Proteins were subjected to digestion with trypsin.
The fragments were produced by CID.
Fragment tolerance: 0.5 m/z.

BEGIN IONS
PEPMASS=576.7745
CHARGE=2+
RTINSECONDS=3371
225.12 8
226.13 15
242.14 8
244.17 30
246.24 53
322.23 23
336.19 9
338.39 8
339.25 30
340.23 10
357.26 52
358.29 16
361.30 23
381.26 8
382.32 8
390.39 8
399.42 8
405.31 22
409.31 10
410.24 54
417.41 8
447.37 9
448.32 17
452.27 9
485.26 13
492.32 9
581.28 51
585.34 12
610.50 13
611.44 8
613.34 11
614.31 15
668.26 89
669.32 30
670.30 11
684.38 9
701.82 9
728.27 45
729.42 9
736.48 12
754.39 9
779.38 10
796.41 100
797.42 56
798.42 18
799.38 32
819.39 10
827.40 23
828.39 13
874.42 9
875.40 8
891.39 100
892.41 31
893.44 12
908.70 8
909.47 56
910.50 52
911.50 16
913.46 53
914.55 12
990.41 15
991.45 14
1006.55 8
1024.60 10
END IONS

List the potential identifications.
NEIQQAM[Oxidation]FR
Certainty: 99%

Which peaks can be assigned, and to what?
b2-H2O+ at 226.13, b2+ at 244.17, y2+ at 322.23, b3-H2O+ at 339.25, b3+ at 357.26, b3+ iso1 at 358.29, y6-NH3++ at 390.39, y3-NH3+ at 452.27, b4+ at 485.26, a5+ at 585.34, b5+ at 613.34, y5+ at 668.26, y5+ iso1 at 669.32, b6+ at 684.38, y6-NH3+ at 779.38, y6+ at 796.41, y6+ iso1 at 797.42, y7+ at 909.47

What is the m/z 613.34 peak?
Ion: b5+. m/z: 613.34. Corresponds to the first 5 residues (NEIQQ), charge 1+.

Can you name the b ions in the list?
b2, b3, b4, b5 and b6.

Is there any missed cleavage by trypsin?
None were missed.

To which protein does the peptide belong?
Aspartate--tRNA(Asp/Asn) ligase (aspS, Q6MI59, Bdellovibrio bacteriovorus), residues 538 to 546.